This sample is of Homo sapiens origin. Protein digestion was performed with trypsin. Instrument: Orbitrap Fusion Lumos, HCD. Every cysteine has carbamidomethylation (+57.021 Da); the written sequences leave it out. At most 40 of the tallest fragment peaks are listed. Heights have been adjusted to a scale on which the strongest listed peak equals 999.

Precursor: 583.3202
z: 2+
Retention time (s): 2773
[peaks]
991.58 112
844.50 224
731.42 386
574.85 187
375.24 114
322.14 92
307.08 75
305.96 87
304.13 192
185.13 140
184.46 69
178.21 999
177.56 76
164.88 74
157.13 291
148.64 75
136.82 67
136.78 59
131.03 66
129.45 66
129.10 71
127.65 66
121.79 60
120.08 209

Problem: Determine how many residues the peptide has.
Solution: It has 9 residues.

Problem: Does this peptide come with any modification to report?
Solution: Yes (a diglycine remnant of ubiquitin on K6).

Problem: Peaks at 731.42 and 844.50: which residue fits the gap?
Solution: The residue mass of leucine or isoleucine (L/I) is 113.08, which matches the gap of 113.08.

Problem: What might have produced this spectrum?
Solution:
  SSFINK(+114.04)VTR - high, 99%

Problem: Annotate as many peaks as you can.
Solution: 375.24 y3+, 731.42 y5+, 844.50 y6+, 991.58 y7+, 322.14 b3+, 304.13 b3-H2O+, 120.08 imm F